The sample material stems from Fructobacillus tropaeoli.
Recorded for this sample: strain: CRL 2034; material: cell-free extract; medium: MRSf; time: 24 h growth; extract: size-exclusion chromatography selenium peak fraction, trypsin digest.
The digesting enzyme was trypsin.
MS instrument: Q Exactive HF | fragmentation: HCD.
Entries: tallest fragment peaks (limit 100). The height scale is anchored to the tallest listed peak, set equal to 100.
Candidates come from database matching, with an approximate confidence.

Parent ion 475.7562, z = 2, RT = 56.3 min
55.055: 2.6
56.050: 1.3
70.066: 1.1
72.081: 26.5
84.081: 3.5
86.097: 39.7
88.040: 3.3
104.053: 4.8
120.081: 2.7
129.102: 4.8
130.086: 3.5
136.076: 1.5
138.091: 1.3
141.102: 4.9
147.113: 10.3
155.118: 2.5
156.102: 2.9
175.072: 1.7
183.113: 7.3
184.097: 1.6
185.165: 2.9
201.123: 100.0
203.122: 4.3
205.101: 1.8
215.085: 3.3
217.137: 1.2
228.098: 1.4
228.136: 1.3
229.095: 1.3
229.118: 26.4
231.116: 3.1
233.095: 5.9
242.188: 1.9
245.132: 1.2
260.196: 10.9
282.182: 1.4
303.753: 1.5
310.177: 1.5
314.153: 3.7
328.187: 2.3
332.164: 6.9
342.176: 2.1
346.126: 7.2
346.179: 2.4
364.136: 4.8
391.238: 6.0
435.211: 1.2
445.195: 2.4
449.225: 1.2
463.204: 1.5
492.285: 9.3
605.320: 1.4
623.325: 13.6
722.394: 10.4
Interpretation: DLVMTMLK
Assignment confidence: 0.99
Could also be: -
PTMs: none; Formula: C41H75N9O12S2; Calculated monoisotopic mass: 949.4977 Da; Mass error: +0.2 ppm; Explained intensity: 87%; Bonds covered: 6 of 7; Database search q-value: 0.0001; Observed mass: 949.498 Da; Order not fixed by the main ion series: D1-L2
Annotated peaks:
ion	m/z
a2	201.123
L/I immonium	86.097
V immonium	72.081
b2	229.118
y5	623.325
y2	260.196
y6	722.394
y1	147.113
y4	492.285
int(MTM-H2O)	346.126
int(VMT)	332.164
y3	391.238
int(MT)	233.095
M immonium	104.053
int(MTM)	364.136
y1-H2O	129.102
int(VM-CO)	203.122
int(VMT-H2O)	314.153
y1-NH3	130.086
K-NH3 immonium	84.081
a1	88.040
int(MT-H2O)	215.085
int(VM)	231.116
int(TML)	346.179
b3	328.187
y2-H2O	242.188
int(MT-CO)	205.101
int(VMTM)	463.204
b3-H2O	310.177
y5-H2O	605.320
int(ML-CO)	217.137
int(ML)	245.132